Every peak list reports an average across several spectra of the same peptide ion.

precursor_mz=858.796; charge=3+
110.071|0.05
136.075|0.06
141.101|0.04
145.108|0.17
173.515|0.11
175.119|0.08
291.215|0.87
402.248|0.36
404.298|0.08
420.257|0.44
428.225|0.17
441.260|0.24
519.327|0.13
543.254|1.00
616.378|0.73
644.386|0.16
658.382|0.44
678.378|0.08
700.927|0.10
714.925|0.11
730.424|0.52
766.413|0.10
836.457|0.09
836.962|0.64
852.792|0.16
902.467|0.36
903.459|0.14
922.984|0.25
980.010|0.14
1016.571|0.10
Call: (+144.10)-GPEDK(+144.10)VEK(+144.10)LEDGDNPVEK(+144.10), very strong, 99%
PTMs: an iTRAQ 4-plex tag on the N-terminus, an iTRAQ 4-plex tag on K5, an iTRAQ 4-plex tag on K8 and an iTRAQ 4-plex tag on K18; Monoisotopic mass: 2573.3672 Da; Explained intensity: 86%; Bond coverage: 11 of 17
Interpreted peaks:
| m/z | ion |
|---|---|
| 145.108 | intact tag |
| 291.215 | y1 |
| 402.248 | y2-18 |
| 420.257 | y2 |
| 428.225 | b3 |
| 519.327 | y3 |
| 543.254 | b4 |
| 616.378 | y4 |
| 658.382 | b8(2+) |
| 714.925 | b9(2+) |
| 730.424 | y5 |
| 766.413 | y11(2+) |
| 836.962 | b11(2+) |
| 852.792 | prec-18(3+) |
| 902.467 | y7 |
| 903.459 | y7+i |
| 922.984 | b13(2+) |
| 980.010 | b14(2+) |
| 1016.571 | y14(2+) |

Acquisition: Species sampled: Plasmodium falciparum. Precursors were fragmented using HCD.